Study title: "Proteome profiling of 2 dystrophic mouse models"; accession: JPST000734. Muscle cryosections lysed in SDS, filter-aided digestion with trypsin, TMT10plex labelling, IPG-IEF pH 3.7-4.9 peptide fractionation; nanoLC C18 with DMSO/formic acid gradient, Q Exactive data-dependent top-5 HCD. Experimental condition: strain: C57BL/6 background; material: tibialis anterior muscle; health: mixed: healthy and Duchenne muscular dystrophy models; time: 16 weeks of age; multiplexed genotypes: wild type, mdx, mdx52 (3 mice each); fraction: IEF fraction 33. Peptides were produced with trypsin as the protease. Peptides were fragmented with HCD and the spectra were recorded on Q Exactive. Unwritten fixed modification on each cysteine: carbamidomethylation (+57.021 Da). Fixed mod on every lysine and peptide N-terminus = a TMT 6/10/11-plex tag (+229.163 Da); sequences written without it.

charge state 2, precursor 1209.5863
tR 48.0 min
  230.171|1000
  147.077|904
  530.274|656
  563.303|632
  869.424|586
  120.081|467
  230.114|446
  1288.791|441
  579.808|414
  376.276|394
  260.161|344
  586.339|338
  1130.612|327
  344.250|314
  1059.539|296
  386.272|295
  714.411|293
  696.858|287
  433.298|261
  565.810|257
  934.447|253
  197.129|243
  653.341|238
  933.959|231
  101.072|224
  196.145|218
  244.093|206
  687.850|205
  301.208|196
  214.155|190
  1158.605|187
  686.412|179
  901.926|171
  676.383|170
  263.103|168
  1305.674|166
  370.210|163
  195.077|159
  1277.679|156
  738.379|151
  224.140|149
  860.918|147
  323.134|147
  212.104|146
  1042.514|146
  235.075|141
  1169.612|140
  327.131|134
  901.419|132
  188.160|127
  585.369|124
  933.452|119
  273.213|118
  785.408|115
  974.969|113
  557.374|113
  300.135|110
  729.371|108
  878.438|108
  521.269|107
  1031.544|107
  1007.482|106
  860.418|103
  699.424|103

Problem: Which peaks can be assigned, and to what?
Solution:
| m/z | ion |
|---|---|
| 101.072 | Q immonium |
| 120.081 | F immonium |
| 147.077 | y1 |
| 230.171 | whole tag |
| 260.161 | y2 |
| 370.210 | y3-H2O |
| 386.272 | b1 |
| 557.374 | a4 |
| 579.808 | b10++ |
| 585.369 | b4 |
| 653.341 | b11++ |
| 686.412 | a5 |
| 687.850 | b12-H2O++ |
| 696.858 | b12++ |
| 714.411 | b5 |
| 901.419 | b15++ |
| 901.926 | b15++ isotope |
| 1031.544 | a9 |
| 1042.514 | b9-NH3 |
| 1059.539 | b9 |
| 1130.612 | a10 |
| 1158.605 | b10 |
| 1277.679 | a11 |
| 1305.674 | b11 |

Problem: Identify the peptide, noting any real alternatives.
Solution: RAGAEGSSNVFSM[+15.9949]FDQTQIQ
How sure: 99%